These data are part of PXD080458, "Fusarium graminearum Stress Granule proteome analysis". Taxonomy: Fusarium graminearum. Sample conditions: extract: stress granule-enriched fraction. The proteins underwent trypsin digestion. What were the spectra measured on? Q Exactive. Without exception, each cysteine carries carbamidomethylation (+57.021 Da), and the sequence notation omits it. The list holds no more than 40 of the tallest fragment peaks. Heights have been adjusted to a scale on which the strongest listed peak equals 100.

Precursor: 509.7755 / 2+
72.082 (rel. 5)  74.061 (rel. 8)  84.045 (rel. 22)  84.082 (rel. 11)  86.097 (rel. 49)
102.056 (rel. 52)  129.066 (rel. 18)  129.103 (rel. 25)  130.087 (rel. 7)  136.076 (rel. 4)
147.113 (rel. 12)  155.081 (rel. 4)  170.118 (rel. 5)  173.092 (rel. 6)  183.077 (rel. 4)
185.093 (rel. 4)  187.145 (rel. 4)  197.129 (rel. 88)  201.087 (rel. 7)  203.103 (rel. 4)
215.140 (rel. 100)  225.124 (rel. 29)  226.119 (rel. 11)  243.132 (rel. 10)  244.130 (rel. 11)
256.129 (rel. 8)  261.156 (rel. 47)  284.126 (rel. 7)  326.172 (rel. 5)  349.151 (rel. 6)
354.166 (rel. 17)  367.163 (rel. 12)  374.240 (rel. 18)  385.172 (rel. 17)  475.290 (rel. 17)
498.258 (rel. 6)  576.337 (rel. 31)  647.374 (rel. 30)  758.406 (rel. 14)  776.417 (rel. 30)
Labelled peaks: [(74.061, "imm. T"), (84.045, "imm. E-H2O"), (84.082, "imm. K-NH3"), (86.097, "imm. L/I"), (102.056, "a1"), (129.103, "y1-H2O"), (130.087, "y1-NH3"), (147.113, "y1"), (155.081, "internal-AT-H2O"), (173.092, "internal-AT"), (183.077, "internal-EA-H2O"), (185.093, "internal-TT-H2O"), (201.087, "internal-EA"), (203.103, "internal-TT"), (215.140, "a2"), (225.124, "b2-H2O"), (243.132, "b2"), (244.130, "y2-NH3"), (261.156, "y2"), (354.166, "b3-H2O"), (374.240, "y3"), (475.290, "y4"), (576.337, "y5"), (647.374, "y6"), (776.417, "y7")]
Rank 1: EIEATTINK
Chance of being right: 99%
Modifications: none; Calculated mass: 1017.5342 Da; Matched intensity: 73%; Source protein: Acetyl-CoA acetyltransferase FG05087, mitochondrial (FG05087, I1RMA2); Organism: Gibberella zeae; Order not shown by the fragments: E1-I2